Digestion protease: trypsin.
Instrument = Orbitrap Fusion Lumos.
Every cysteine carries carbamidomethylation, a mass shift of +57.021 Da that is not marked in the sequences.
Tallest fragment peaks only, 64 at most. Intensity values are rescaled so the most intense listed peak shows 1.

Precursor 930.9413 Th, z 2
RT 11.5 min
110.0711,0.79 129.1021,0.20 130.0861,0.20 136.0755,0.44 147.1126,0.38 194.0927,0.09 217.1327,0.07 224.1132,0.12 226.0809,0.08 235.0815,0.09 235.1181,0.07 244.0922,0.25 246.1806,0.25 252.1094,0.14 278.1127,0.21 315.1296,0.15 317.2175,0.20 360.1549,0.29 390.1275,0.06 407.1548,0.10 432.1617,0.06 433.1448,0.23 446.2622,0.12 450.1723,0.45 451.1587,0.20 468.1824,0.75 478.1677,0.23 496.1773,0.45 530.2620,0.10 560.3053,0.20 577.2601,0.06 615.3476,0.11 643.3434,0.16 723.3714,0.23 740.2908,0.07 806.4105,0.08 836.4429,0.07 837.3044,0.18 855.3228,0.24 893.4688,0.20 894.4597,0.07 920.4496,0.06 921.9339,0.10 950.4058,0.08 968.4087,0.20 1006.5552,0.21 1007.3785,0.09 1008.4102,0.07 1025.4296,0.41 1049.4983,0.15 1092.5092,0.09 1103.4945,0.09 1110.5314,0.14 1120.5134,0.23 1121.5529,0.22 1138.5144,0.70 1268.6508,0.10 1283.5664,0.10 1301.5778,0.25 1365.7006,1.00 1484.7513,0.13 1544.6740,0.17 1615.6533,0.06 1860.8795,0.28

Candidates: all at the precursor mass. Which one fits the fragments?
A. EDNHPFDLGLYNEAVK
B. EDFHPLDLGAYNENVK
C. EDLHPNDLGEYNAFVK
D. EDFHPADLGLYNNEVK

EDNHPFDLGLYNEAVK (A).

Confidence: 98%
Peak assignments: {"147.1126": "y1", "246.1806": "y2", "317.2175": "y3", "446.2622": "y4", "560.3053": "y5", "723.3714": "y6", "836.4429": "y7", "893.4688": "y8", "1006.5552": "y9", "1268.6508": "y11", "1365.7006": "y12", "496.1773": "b4", "740.2908": "b6", "855.3228": "b7", "968.4087": "b8", "1025.4296": "b9", "1138.5144": "b10", "1301.5778": "b11", "1544.6740": "b13", "129.1021": "y1-18", "130.0861": "y1-17", "1484.7513": "y13-18", "478.1677": "b4-18", "950.4058": "b8-18", "1008.4102": "b9-17", "1120.5134": "b10-18", "1283.5664": "b11-18", "468.1824": "a4", "921.9339": "p-18^2+", "1860.8795": "p", "224.1132": "int NH-28", "226.0809": "int NE-18", "235.1181": "int HP", "244.0922": "int NE", "252.1094": "int NH", "278.1127": "int YN", "315.1296": "int NEA", "360.1549": "int PFD", "407.1548": "int YNE", "530.2620": "int PFDLG", "643.3434": "int PFDLGL", "110.0711": "H immonium", "136.0755": "Y immonium"}